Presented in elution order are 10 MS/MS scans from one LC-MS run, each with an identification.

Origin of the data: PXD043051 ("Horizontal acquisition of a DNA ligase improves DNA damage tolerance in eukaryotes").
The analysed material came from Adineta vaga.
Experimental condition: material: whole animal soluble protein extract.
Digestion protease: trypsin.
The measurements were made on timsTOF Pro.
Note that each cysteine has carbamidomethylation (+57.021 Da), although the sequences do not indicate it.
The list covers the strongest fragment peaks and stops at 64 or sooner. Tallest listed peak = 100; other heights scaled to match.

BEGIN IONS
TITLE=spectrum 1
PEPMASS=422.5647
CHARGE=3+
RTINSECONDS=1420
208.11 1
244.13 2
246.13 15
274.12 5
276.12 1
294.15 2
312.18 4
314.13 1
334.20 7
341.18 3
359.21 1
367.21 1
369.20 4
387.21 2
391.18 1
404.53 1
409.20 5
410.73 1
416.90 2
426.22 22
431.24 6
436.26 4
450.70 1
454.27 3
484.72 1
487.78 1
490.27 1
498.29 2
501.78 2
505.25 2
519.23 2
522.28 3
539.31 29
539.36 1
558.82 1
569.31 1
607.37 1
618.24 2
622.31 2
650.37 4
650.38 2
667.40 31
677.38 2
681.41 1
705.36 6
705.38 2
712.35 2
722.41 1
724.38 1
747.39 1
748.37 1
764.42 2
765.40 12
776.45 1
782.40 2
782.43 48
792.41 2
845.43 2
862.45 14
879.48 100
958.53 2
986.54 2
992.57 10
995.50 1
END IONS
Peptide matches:
1. CLIPDKLNHR (confident)
Molecular formula: C54H92N18O15S | Order taken from the database: C1-L2, H9-R10
Interpreted peaks: 244.13 [DK internal]; 246.13 [a(2)]; 274.12 [b(2)]; 312.18 [y(2)]; 334.20 [y(5)++]; 341.18 [PDK internal]; 359.21 [a(3)]; 369.20 [b(3)-H2O]; 387.21 [b(3)]; 409.20 [y(3)-NH3]; 416.90 [prec-NH3+++]; 426.22 [y(3)]; 431.24 [y(7)-H2O++]; 454.27 [IPDK internal]; 487.78 [y(8)-H2O++]; 522.28 [y(4)-NH3]; 539.31 [y(4)]; 650.37 [y(5)-NH3]; 667.40 [y(5)]; 764.42 [y(6)-H2O]; 765.40 [y(6)-NH3]; 782.43 [y(6)]; 862.45 [y(7)-NH3]; 879.48 [y(7)]; 992.57 [y(8)]

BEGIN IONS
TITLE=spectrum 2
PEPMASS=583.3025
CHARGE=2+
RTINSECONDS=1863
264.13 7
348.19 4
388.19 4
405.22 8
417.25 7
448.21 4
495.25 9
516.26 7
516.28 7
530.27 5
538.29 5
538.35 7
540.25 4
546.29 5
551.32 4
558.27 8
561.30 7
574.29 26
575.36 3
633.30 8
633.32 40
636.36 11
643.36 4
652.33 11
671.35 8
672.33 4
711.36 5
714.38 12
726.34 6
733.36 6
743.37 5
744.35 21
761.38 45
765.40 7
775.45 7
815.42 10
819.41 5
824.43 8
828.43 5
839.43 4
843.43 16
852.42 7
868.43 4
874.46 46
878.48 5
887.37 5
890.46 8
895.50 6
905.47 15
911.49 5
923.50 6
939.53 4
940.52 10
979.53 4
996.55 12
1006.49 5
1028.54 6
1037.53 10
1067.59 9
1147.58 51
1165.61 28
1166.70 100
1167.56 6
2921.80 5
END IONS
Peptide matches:
1. HSIGYIFSNK (probable)
Molecular formula: C54H80N14O15 | Order taken from the database: S2-I3, G4-Y5, N9-K10
Interpreted peaks: 348.19 [y(3)]; 495.25 [y(4)]; 530.27 [a(5)]; 540.25 [b(5)-H2O]; 558.27 [b(5)]; 574.29 [prec-H2O++]; 643.36 [a(6)]; 671.35 [b(6)]; 828.43 [y(7)]; 905.47 [b(8)]; 923.50 [y(8)-H2O]; 1028.54 [y(9)]

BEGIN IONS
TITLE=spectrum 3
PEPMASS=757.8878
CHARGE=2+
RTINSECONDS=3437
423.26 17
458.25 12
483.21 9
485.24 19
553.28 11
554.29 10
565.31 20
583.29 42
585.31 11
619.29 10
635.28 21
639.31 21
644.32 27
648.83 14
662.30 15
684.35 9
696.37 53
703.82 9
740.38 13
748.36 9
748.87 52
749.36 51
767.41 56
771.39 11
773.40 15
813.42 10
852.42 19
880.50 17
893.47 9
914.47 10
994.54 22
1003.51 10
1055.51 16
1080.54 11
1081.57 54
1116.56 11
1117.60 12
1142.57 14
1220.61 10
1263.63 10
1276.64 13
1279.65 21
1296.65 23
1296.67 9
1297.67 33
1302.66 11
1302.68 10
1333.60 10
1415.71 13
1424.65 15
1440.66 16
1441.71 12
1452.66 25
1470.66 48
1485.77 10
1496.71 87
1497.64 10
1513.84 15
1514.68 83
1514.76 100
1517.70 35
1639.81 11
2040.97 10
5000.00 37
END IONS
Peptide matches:
1. FASQSNLALCYLK (confident)
Molecular formula: C68H107N17O20S | Order taken from the database: S3-Q4, Y11-K13
Interpreted peaks: 423.26 [y(3)]; 583.29 [y(4)]; 635.28 [b(6)]; 648.83 [y(11)++]; 684.35 [y(12)++]; 696.37 [y(5)]; 748.36 [b(7)]; 748.87 [prec-H2O++]; 749.36 [prec-NH3++]; 767.41 [y(6)]; 880.50 [y(7)]; 914.47 [b(9)-H2O]; 994.54 [y(8)]; 1081.57 [y(9)]; 1279.65 [y(11)-NH3]; 1296.67 [y(11)]

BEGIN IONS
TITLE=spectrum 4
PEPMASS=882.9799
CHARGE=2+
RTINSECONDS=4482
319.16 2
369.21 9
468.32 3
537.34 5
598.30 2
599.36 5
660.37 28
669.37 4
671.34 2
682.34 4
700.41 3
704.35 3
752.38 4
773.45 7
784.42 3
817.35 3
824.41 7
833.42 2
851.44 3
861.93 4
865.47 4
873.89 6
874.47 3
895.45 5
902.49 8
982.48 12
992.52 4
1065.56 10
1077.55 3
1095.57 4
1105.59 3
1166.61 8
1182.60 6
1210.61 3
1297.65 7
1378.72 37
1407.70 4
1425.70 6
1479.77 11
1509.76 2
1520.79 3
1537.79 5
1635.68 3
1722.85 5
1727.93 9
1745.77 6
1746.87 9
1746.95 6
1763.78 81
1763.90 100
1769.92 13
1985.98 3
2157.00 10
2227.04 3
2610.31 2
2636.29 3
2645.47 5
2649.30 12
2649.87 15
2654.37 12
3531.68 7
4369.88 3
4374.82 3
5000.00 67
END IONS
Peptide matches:
1. ILIQMTYDIPSTTIR (probable)
Molecular formula: C79H133N19O24S | Order taken from the database: D8-R15
Interpreted peaks: 468.32 [b(4)]; 599.36 [b(5)]; 700.41 [b(6)]; 704.35 [y(12)-H2O++]; 874.47 [prec-NH3++]; 902.49 [y(8)]; 1065.56 [y(9)]; 1166.61 [y(10)]; 1297.65 [y(11)]; 1407.70 [y(12)-H2O]; 1425.70 [y(12)]; 1520.79 [y(13)-H2O]

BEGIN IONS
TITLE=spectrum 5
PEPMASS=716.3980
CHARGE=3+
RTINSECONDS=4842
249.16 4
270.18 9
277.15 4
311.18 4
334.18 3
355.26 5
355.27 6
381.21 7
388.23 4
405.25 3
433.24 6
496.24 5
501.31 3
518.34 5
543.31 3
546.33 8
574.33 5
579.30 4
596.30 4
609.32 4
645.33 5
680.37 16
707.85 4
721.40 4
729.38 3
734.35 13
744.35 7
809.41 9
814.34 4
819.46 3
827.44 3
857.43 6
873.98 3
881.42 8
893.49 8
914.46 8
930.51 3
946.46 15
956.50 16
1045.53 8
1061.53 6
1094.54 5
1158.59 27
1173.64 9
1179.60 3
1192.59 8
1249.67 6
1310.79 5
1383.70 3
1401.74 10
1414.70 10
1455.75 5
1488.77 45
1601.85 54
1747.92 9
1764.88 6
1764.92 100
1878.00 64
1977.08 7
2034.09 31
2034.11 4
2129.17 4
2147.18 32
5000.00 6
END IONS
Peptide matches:
1. LGVIYLSLDKVHEALDAYK (confident)
Molecular formula: C100H159N23O29 | Order taken from the database: L8-D9, A17-K19
Interpreted peaks: 249.16 [IY-CO internal]; 270.18 [b(3)]; 277.15 [IY internal]; 381.21 [y(3)]; 433.24 [GVIY internal]; 496.24 [y(4)]; 518.34 [a(5)]; 546.33 [b(5)]; 609.32 [y(5)]; 680.37 [y(6)]; 809.41 [y(7)]; 930.51 [y(16)-H2O++]; 946.46 [y(8)]; 1045.53 [y(9)]; 1173.64 [y(10)]; 1401.74 [y(12)]; 1488.77 [y(13)]; 1601.85 [y(14)]; 1764.92 [y(15)]; 1878.00 [y(16)]; 1977.08 [y(17)]; 2034.09 [y(18)]; 2147.18 [prec]
Likely interfering peptide: CVLFHSLVPNVFCAGADLK, 3+, precursor 716.36. Ions: 734.35 [y(7)]; 744.35 [b(6)]; 857.43 [b(7)]; 881.42 [y(8)]; 956.50 [b(8)]; 1094.54 [y(10)]

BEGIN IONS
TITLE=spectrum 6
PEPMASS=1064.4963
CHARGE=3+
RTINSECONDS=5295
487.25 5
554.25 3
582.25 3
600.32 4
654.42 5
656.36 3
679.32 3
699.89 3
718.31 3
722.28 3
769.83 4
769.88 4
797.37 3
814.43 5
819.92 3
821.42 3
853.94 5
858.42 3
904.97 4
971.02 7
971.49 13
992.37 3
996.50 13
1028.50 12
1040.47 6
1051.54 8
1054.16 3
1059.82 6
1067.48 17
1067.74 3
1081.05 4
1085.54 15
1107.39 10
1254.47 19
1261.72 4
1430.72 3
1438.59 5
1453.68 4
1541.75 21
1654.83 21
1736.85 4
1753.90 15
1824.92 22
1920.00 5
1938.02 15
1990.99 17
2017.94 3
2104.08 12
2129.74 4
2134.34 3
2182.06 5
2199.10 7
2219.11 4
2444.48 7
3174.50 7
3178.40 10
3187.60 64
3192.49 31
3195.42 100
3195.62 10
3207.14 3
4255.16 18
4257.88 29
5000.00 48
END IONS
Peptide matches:
1. KVLDVVENSNQEDALVALFDCDYDYEK (probable)
Molecular formula: C139H211N33O51S | Order taken from the database: K1-V6, E7-A14, C21-Y23, D24-K27
Interpreted peaks: 554.25 [y(4)]; 654.42 [b(6)]; 992.37 [y(7)]; 1107.39 [y(8)]; 1254.47 [y(9)]; 1438.59 [y(11)]; 1453.68 [b(13)-NH3]; 1541.75 [b(14)]; 1654.83 [b(15)]; 1736.85 [b(16)-NH3]; 1753.90 [b(16)]; 1824.92 [b(17)]; 1920.00 [b(18)-H2O]; 1938.02 [b(18)]

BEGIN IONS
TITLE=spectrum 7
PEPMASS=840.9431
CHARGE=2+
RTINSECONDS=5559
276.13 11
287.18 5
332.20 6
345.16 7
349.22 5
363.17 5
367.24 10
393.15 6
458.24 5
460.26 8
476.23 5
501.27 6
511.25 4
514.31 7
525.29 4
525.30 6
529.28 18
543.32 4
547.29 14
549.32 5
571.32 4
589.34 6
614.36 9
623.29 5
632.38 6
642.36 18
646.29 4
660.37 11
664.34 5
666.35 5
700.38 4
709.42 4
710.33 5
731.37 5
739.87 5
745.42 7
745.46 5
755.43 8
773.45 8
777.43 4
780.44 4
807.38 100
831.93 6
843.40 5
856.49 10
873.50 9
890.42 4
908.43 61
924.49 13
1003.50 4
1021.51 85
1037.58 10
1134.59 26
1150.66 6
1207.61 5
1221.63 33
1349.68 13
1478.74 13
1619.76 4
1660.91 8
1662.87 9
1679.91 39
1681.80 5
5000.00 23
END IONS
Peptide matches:
1. ALFQSILTPSFWDR (confident)
Molecular formula: C80H117N19O21 | Order taken from the database: A1-F3, W12-R14
Interpreted peaks: 276.13 [FQ internal]; 332.20 [b(3)]; 345.16 [FQS-H2O internal]; 363.17 [FQS internal]; 460.26 [b(4)]; 476.23 [y(3)]; 511.25 [y(8)++]; 529.28 [b(5)-H2O]; 547.29 [b(5)]; 623.29 [y(4)]; 632.38 [a(6)]; 642.36 [b(6)-H2O]; 660.37 [b(6)]; 666.35 [y(11)-H2O++]; 710.33 [y(5)]; 739.87 [y(12)-H2O++]; 745.46 [a(7)]; 773.45 [b(7)]; 807.38 [y(6)]; 831.93 [prec-H2O++]; 856.49 [b(8)-H2O]; 890.42 [y(7)-H2O]; 908.43 [y(7)]; 1003.50 [y(8)-H2O]; 1021.51 [y(8)]; 1134.59 [y(9)]; 1221.63 [y(10)]; 1349.68 [y(11)]; 1478.74 [y(12)-H2O]
Likely interfering peptide: EGKDVLLFIDNIFR, 2+, precursor 839.96. Ions: 549.32 [y(4)]; 664.34 [y(5)]; 755.43 [b(7)]; 924.49 [y(7)]; 1037.58 [y(8)]; 1150.66 [y(9)]

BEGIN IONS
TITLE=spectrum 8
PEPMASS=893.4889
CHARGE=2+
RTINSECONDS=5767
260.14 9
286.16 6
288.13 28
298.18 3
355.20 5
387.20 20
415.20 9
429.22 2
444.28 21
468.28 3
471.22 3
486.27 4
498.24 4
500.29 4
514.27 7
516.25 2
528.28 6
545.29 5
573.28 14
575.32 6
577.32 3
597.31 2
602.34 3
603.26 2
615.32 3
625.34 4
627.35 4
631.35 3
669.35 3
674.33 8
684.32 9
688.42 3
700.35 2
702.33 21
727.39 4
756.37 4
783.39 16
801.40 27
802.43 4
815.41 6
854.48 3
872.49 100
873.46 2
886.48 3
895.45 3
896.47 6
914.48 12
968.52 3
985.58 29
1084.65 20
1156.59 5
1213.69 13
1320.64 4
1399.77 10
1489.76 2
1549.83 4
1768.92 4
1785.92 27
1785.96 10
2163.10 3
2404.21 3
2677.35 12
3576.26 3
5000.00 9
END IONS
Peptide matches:
1. TWVWEVIPSLMPVTK (confident)
Molecular formula: C86H132N18O21S | Order taken from the database: T1-W2, P8-L10, P12-K15
Interpreted peaks: 260.14 [a(2)]; 286.16 [WV internal]; 288.13 [b(2)]; 298.18 [IPS internal]; 387.20 [b(3)]; 415.20 [VWE internal]; 444.28 [y(4)]; 514.27 [VWEV internal]; 528.28 [WEVI internal]; 545.29 [a(4)]; 573.28 [b(4)]; 575.32 [y(5)]; 625.34 [PSLMPV internal]; 674.33 [a(5)]; 684.32 [b(5)-H2O]; 702.33 [b(5)]; 783.39 [b(6)-H2O]; 801.40 [b(6)]; 854.48 [y(8)-H2O]; 872.49 [y(8)]; 886.48 [a(7)]; 896.47 [b(7)-H2O]; 914.48 [b(7)]; 985.58 [y(9)]; 1084.65 [y(10)]; 1213.69 [y(11)]; 1399.77 [y(12)]; 1785.96 [prec]

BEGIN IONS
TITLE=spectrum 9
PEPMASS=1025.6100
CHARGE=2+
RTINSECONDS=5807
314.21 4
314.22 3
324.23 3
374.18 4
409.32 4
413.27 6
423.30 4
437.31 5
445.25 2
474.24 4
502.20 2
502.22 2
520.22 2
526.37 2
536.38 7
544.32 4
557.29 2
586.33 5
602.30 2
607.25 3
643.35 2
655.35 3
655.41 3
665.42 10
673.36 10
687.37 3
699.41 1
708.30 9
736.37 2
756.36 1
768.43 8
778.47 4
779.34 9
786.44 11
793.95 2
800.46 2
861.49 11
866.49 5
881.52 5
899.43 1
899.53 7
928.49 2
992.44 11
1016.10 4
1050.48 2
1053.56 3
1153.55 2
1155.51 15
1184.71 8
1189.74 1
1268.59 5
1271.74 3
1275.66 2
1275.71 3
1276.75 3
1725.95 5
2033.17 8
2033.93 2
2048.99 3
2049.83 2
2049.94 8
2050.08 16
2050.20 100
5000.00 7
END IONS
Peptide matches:
1. LPILVENSPLISIQCLLK (probable)
Molecular formula: C94H164N22O26S | Order taken from the database: L1-I3, P9-I11, I13-K18
Interpreted peaks: 324.23 [b(3)]; 409.32 [a(4)]; 437.31 [b(4)]; 536.38 [b(5)]; 665.42 [b(6)]; 861.49 [y(7)]; 866.49 [b(8)]; 1184.71 [y(10)]; 1271.74 [y(11)]; 1276.75 [b(12)]; 2050.20 [prec]

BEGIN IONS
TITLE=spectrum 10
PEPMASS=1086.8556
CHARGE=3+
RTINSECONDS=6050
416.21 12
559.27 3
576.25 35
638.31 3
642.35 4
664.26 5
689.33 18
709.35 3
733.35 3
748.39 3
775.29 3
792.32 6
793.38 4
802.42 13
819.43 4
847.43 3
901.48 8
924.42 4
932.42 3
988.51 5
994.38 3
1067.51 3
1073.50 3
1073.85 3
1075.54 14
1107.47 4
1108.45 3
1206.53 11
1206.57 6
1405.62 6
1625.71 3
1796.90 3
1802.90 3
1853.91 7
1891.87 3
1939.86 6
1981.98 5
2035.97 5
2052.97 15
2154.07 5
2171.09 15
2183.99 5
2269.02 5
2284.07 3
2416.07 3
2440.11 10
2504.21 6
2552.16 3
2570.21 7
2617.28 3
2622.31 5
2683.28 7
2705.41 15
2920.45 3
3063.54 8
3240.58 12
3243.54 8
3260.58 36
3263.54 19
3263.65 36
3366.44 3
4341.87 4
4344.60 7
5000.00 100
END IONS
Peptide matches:
1. NYDGDVQSDIVAQGYGSLGLMSSVLICPDGK (confident)
Molecular formula: C139H220N36O50S2 | Order taken from the database: N1-V6, S8-D9, G16-G19, P28-K31
Interpreted peaks: 416.21 [y(4)]; 576.25 [y(5)]; 664.26 [b(6)]; 689.33 [y(6)]; 775.29 [b(7)-NH3]; 792.32 [b(7)]; 802.42 [y(7)]; 901.48 [y(8)]; 988.51 [y(9)]; 994.38 [b(9)]; 1075.54 [y(10)]; 1107.47 [b(10)]; 1206.53 [b(11)]; 1405.62 [b(13)]; 1625.71 [b(15)]; 1796.90 [y(17)]; 1853.91 [y(18)]; 1939.86 [b(19)]; 1981.98 [y(19)]; 2035.97 [y(20)-NH3]; 2052.97 [b(20)]; 2183.99 [b(21)]; 2440.11 [b(24)-NH3]; 2570.21 [b(25)]; 2683.28 [b(26)]